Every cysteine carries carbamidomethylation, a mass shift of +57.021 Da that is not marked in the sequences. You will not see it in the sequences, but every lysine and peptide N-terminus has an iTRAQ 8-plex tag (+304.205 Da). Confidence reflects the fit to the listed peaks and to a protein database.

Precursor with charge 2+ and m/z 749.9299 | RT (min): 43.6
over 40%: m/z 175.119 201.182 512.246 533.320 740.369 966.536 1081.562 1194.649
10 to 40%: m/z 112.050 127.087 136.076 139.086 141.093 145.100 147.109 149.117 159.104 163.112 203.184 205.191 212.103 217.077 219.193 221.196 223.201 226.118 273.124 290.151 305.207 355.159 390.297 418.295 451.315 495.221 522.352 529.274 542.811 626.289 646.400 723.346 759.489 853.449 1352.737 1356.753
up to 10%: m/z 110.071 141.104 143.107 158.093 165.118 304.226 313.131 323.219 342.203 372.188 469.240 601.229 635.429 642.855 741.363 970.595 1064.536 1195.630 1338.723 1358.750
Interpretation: IDIIPNPQER
Chance of being right: 99%
Molecular formula: C59[13C]7H111N18[15N]O20
Theoretical neutral mass: 1497.8458 Da
Precursor error: -0.4 ppm
Intensity explained: 52%
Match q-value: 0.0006
Order not fixed by the main ion series: P5-N6, P7-E9
Explained peaks:
| m/z | ion |
|---|---|
| 740.369 | y6 |
| 533.320 | b2 |
| 966.536 | y8 |
| 1081.562 | y9 |
| 175.119 | y1 |
| 512.246 | y4-NH3 |
| 418.295 | b1 |
| 529.274 | y4 |
| 646.400 | b3 |
| 853.449 | y7 |
| 759.489 | b4 |
| 212.103 | int. PN |
| 723.346 | y6-NH3 |
| 226.118 | int. PQ |
| 355.159 | int. PQE |
| 626.289 | y5-NH3 |
| 390.297 | a1 |
| 1064.536 | y9-NH3 |
| 158.093 | y1-NH3 |
| 970.595 | b6 |
| 342.203 | int. DII |

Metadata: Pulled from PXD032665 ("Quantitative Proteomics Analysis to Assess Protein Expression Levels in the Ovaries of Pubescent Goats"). The sample was prepared from Capra hircus. Recorded for this sample: strain: Anhui white goat; material: ovary; itraq mix: prepubertal and pubertal ovaries. Digestion enzyme: trypsin. For these measurements the instrument was Q Exactive HF.